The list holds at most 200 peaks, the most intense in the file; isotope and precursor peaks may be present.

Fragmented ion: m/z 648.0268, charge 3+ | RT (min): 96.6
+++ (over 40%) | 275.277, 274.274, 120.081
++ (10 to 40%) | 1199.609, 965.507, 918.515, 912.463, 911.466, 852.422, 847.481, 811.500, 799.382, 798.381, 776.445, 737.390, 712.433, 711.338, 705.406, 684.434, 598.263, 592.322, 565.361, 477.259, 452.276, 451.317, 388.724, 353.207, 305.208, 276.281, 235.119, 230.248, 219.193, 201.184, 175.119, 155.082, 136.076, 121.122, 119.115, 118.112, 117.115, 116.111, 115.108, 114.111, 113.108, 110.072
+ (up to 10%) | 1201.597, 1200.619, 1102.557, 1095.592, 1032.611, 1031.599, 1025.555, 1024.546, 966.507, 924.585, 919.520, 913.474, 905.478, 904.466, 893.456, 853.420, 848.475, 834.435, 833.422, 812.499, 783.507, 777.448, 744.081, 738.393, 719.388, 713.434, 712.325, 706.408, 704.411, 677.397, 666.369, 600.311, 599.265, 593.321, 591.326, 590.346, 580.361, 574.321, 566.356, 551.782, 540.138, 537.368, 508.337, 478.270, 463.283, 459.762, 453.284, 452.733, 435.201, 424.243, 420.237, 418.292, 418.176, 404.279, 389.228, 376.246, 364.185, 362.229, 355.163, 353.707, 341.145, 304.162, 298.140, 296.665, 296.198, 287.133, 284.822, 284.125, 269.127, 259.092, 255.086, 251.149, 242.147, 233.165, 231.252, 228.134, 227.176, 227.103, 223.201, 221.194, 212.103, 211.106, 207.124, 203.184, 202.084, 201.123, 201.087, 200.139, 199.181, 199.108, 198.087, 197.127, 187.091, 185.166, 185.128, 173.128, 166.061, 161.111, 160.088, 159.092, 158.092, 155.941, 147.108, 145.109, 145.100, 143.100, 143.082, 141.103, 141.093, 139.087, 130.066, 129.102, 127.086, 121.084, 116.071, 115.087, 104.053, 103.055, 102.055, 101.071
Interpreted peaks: 175.119 y1 +R, 304.162 y2 +E, 435.201 y3 +M, 598.263 y4 +Y, 711.338 y5 +I, 798.381 y6 +S, 911.466 y7 +L, 1024.546 y8 +L, 1095.592 y9 +A, 463.283 b2 +(+304.21)-SA, 592.322 b3 +E, 705.406 b4 +L, 776.445 b5 +A, 847.481 b6 +A, 918.515 b7 +A, 1031.599 b8 +L, 158.092 y1-17, 287.133 y2-17, 418.176 y3-17, 893.456 y7-18, 574.321 b3-18, 364.185 SIY internal, 102.055 immonium E, 104.053 immonium M, 136.076 immonium Y, 113.108 tag reporter, 114.111 tag reporter, 115.108 tag reporter, 116.111 tag reporter, 117.115 tag reporter, 118.112 tag reporter, 119.115 tag reporter, 121.122 tag reporter, 593.321 b3 M+1, 599.265 y4 M+1, 706.408 b4 M+1, 777.448 b5 M+1, 799.382 y6 M+1, 912.463 y7 M+1, 913.474 y7 M+2, 919.520 b7 M+1, 1025.555 y8 M+1, 1032.611 b8 M+1
Peptide matches:
1. (+304.21)-SAELAAALLSIYMER: firm
Chemical formula: C79[13C]7H144N21[15N]O26S
Theoretical neutral mass: 1941.0548 Da
Share of listed intensity explained: 36%
Cleavages seen: 13 of 14
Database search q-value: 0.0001
Residues whose order the peaks leave open: S1-A2

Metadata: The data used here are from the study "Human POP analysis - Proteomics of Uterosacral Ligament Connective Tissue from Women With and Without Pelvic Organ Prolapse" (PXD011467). Sample source (organism): Homo sapiens. Recorded for this sample: material: uterosacral ligament connective tissue. Protease for the digest: trypsin. The spectra were recorded on Q Exactive.